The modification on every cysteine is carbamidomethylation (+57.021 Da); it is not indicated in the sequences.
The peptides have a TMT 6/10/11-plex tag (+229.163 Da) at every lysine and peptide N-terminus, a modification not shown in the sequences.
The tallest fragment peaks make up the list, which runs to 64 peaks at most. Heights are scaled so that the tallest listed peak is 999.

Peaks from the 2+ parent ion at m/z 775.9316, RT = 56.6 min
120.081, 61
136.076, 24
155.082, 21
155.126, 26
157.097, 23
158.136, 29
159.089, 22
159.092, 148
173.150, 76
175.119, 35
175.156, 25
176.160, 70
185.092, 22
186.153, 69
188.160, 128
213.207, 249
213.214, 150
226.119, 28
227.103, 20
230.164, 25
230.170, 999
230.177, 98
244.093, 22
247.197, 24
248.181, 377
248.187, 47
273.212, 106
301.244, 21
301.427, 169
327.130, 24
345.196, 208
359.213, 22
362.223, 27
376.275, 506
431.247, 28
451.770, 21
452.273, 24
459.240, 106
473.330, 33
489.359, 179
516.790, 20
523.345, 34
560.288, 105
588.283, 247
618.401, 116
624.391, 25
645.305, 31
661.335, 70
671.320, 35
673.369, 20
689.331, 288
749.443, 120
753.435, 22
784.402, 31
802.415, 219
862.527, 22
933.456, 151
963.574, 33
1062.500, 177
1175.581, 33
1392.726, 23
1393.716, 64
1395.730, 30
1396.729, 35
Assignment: DNETLMELK
Probability: 99%
Elemental formula: C61[13C]8H117N13[15N]2O22S | Monoisotopic mass: 1549.8427 Da | Precursor error: +3.8 ppm | Share of listed intensity explained: 59% | Protein match: Tropomodulin-3 (Tmod3, Q9JHJ0) | Taxon: Mus musculus | Order taken from the database: none
Peak labels:
- 230.170: tag ion
- 376.275: y1
- 689.331: b4
- 588.283: b3
- 802.415: b5
- 345.196: b1
- 489.359: y2
- 1062.500: b7
- 933.456: b6
- 749.443: y4
- 618.401: y3
- 459.240: b2
- 560.288: a3
- 661.335: a4
- 671.320: b4-H2O
- 1175.581: b8
- 963.574: y6
- 784.402: b5-H2O
- 431.247: a2
- 862.527: y5
- 244.093: int. NE

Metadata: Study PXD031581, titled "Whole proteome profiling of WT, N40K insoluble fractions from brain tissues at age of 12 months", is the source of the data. Source organism: Mus musculus. Sample conditions: run type: fraction series; material: hippocampus; time: 12 months of age; extract: RIPA-insoluble fraction (8 M urea, 2% SDS); tmt mix: wild type and N40K transgenic; fraction: 33. The digesting enzyme was trypsin. Note that the data were acquired on Q Exactive HF with HCD fragmentation.